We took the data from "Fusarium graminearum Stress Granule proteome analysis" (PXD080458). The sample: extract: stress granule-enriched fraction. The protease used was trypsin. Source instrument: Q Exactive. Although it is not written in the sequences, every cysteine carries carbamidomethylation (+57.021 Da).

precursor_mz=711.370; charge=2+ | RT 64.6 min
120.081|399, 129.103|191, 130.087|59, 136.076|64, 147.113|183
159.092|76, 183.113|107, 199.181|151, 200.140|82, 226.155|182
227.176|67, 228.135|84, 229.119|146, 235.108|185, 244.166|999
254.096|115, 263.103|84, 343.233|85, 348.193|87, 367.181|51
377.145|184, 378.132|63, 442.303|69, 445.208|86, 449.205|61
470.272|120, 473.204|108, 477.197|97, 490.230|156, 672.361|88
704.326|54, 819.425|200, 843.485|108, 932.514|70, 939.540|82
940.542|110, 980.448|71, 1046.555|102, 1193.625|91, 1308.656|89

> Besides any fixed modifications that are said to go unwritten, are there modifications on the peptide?
Yes. Modification(s): deamidation on N2.

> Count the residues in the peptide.
12 residues in total.

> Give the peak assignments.
- y1, 147.113
- y2, 244.166
- y3, 343.233
- y4, 442.303
- y6, 672.361
- y7, 819.425
- y8, 932.514
- y9, 1046.555
- y10, 1193.625
- y11, 1308.656
- b2, 229.119
- b4, 490.230
- b8, 980.448
- y1-H2O, 129.103
- y1-NH3, 130.087
- y2-H2O, 226.155
- b4-NH3, 473.204
- a3, 348.193
- internal-NL-CO, 200.140
- internal-NL, 228.135
- internal-N(deam)F-CO, 235.108
- internal-N(deam)F, 263.103
- internal-N(deam)FN, 377.145
- internal-FDD, 378.132
- internal-FDDV, 477.197
- imm. F, 120.081

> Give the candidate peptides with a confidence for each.
IN(deam)FNLFDDVVPK
Assignment confidence: 0.99
Lower-ranked matches: nothing close

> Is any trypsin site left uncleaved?
There are none.

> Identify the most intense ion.
The signal at m/z 244.166 corresponds to y2, namely the last 2 residues (PK), charge 1+.